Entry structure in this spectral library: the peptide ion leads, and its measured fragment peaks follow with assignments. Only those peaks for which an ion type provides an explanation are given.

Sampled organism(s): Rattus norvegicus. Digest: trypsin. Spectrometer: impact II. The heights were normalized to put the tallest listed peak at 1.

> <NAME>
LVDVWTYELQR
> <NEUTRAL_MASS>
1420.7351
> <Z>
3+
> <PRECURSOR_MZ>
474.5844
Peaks
175.120 -- 0.21 y1
286.149 -- 0.10 y2-17
303.176 -- 0.20 y2
328.187 -- 0.65 b3
416.260 -- 1.00 y3
489.241 -- 0.35 y7-18^2
527.301 -- 0.24 y4-18
545.301 -- 0.88 y4
696.361 -- 0.10 b6-18
708.370 -- 0.40 y5
714.380 -- 0.17 b6
809.406 -- 0.85 y6
Estimated probability: 99%

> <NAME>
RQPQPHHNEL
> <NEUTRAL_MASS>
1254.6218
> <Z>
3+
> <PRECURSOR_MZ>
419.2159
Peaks
247.129 -- 0.07 b4-17^2
257.173 -- 0.24 a2
268.137 -- 0.16 b2-17
285.169 -- 0.25 b2
432.217 -- 0.06 b7-18^2
486.224 -- 0.07 internal PHHN
493.250 -- 0.07 b4-17
498.246 -- 0.19 b8^2
510.285 -- 0.32 b4
512.245 -- 0.27 y4
589.318 -- 0.09 b5-18
607.333 -- 0.06 b5
615.267 -- 0.22 internal PHHNE
727.373 -- 0.19 b6-17
744.391 -- 1.00 b6
746.361 -- 0.13 y6
853.458 -- 0.14 a7
881.435 -- 0.29 b7
Estimated probability: 90%